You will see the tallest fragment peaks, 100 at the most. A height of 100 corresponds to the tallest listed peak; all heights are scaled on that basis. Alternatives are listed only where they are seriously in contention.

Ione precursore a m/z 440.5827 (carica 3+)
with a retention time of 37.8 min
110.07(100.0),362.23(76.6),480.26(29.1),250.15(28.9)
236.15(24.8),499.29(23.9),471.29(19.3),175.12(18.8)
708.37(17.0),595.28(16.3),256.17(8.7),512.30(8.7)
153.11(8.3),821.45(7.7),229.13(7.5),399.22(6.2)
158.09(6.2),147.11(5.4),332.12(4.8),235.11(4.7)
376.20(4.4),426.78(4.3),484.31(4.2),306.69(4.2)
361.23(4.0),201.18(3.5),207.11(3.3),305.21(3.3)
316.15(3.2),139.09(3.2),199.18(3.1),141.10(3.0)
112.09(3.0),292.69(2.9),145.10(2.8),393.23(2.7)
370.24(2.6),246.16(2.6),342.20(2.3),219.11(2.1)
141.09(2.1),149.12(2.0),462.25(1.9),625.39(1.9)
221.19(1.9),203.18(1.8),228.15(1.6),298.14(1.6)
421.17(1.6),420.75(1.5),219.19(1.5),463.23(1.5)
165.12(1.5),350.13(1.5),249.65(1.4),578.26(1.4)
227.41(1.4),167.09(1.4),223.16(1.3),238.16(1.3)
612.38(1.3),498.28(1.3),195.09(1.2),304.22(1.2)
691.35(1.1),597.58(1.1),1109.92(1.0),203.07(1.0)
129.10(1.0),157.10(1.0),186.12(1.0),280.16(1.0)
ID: (itraq8)-GHLLDSFAR (0.99)
Error: -2.9 ppm
Share of listed intensity explained: 75%
Bonds covered: 8 of 8
Neutral mass: 1318.726 Da
What each peak is: 110.07 H immonium; 362.23 b1+; 480.26 y4+; 250.15 b2++; 499.29 b2+; 471.29 a2+; 175.12 y1+; 708.37 y6+; 595.28 y5+; 821.45 y7+; 229.13 y2-NH3+; 158.09 y1-NH3+; 332.12 int DSF-H2O; 235.11 int SF; 376.20 y3-NH3+; 306.69 b3++; 207.11 int SF-CO; 316.15 int LDS; 112.09 R-NH3 immonium; 393.23 y3+; 246.16 y2+; 342.20 int LLD; 219.11 int FA; 462.25 y4-H2O+; 298.14 y5++; 421.17 int DSFA; 420.75 b5++; 463.23 y4-NH3+; 350.13 int DSF; 578.26 y5-NH3+; 612.38 b3+; 691.35 y6-NH3+

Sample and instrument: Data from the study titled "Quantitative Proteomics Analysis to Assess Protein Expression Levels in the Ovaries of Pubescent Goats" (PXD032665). Species of origin: Capra hircus. Sample details: strain: Anhui white goat; material: ovary; itraq mix: prepubertal and pubertal ovaries. The peptides result from digestion with trypsin. Spectra were acquired on Q Exactive HF.